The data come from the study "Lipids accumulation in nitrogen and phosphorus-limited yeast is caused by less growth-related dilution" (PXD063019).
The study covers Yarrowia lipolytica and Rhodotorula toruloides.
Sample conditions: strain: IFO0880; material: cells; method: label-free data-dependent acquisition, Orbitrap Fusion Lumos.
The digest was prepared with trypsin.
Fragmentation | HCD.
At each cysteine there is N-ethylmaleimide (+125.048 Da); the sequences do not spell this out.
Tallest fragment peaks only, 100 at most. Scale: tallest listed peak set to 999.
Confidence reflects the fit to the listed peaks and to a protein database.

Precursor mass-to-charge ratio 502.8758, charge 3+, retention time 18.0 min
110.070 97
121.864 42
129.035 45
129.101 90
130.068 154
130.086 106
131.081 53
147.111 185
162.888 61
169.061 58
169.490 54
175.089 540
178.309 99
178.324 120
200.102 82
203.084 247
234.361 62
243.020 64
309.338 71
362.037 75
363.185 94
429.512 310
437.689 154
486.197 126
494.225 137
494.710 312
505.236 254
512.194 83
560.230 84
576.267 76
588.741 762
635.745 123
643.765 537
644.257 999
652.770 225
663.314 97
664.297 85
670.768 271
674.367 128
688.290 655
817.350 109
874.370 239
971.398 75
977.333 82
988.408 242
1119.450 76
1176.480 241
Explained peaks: 147.111 = y1, 363.185 = y3, 494.225 = y4, 817.350 = y7, 874.370 = y8, 437.689 = y8^2, 988.408 = y9, 494.710 = y9^2, 1119.450 = y10, 560.230 = y10^2, 1176.480 = y11, 588.741 = y11^2, 652.770 = y12^2, 688.290 = y13^2, 203.084 = b2, 129.101 = y1-18, 130.086 = y1-17, 130.068 = y2-17^2, 971.398 = y9-17, 486.197 = y9-17^2, 643.765 = y12-18^2, 644.257 = y12-17^2, 175.089 = a2, 200.102 = int. AQ, 110.070 = imm. H
Peptide matches:
1. MAQGMNGGHEMSEK | 99%
Molecular formula: C58H95N19O22S3
Calculated monoisotopic mass: 1505.6061 Da
Precursor error: -0.4 ppm
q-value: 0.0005
From protein: Ammonium transporter (FGENESH: predicted gene_4.115, A0A0K3CC54)
Residues: 557-570